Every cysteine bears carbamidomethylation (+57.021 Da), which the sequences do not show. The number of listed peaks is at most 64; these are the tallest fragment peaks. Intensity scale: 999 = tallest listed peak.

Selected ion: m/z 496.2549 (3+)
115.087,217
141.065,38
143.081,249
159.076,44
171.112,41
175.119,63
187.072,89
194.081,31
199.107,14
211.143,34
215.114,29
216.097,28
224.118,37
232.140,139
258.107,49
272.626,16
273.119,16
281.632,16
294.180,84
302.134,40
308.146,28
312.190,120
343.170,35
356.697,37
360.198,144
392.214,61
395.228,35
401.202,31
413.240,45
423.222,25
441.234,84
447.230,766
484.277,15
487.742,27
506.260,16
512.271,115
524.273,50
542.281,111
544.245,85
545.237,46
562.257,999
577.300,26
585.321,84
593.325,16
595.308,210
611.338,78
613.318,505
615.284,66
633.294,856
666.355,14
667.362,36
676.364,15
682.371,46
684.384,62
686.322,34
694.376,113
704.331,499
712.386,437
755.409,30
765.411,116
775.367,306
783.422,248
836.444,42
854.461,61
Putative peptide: TPLTEAVAAADSQGR (almost certain, 99%)
Elemental formula: C61H103N19O24
Calculated monoisotopic mass: 1485.7423 Da
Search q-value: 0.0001
Stretches of unproven order: T1-P2
Matched peaks:
- y1, 175.12
- y2, 232.14
- y3, 360.20
- y4, 447.23
- y4++, 224.12
- y5, 562.26
- y5++, 281.63
- y6, 633.29
- y7, 704.33
- y8, 775.37
- b2, 199.11
- b3, 312.19
- b4, 413.24
- b5, 542.28
- b6, 613.32
- b7, 712.39
- b8, 783.42
- b9, 854.46
- y2-NH3, 215.11
- y3-NH3, 343.17
- y5-H2O, 544.25
- y5-H2O++, 272.63
- y5-NH3++, 273.12
- y6-H2O, 615.28
- y6-H2O++, 308.15
- y7-H2O, 686.32
- b3-H2O, 294.18
- b4-H2O, 395.23
- b5-H2O, 524.27
- b6-H2O, 595.31
- b7-H2O, 694.38
- b8-H2O, 765.41
- b9-H2O, 836.44
- a2, 171.11
- a6, 585.32
- int(AA-CO), 115.09
- int(AA), 143.08
- int(AD-CO), 159.08
- int(AD), 187.07
- int(PL), 211.14
- int(SQ), 216.10
- int(AAD), 258.11
- int(TEA), 302.13
- int(TEAV), 401.20
- int(PLTE), 441.23
- int(PLTEA), 512.27
- int(PLTEAV), 611.34

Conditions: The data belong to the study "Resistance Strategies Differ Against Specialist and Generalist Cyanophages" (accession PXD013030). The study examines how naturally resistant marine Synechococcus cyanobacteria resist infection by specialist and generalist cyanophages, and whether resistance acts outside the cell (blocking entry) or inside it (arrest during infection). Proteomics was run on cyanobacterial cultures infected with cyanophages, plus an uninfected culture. Recorded for this sample: organism: Synechococcus; treatment: cyanophage infection. Digested with trypsin. Instrument: Q Exactive, HCD.